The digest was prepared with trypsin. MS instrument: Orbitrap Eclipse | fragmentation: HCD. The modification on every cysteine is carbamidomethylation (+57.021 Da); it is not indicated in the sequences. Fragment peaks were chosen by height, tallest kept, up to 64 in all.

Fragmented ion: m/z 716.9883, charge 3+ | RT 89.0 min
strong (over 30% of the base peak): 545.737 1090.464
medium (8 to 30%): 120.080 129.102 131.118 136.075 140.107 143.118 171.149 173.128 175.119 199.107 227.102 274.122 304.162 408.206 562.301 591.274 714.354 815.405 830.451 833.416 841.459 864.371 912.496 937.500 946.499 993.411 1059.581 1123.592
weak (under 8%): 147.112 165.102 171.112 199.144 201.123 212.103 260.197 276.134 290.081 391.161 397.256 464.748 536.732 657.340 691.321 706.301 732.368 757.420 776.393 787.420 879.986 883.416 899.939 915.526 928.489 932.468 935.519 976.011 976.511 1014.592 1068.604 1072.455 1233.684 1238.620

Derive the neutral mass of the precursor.
Using (m/z − 1.00728) × 3, the mass is 2147.943 Da.

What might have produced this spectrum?
LCECSFNDPNAK[Propionyl]EMHLK (highly likely)

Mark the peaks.
120.08: imm. F
129.10: y1-H2O
147.11: y1
260.20: y2
274.12: b2
397.26: y3
562.30: y9(2+)
657.34: y5
841.46: y6
912.50: y7
993.41: b16-NH3(2+)
1123.59: y9
1238.62: y10

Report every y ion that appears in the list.
y1, y2, y3, y5, y6, y7, y9 and y10.

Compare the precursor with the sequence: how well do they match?
Calc. m/z 716.9886, error -0.4 ppm.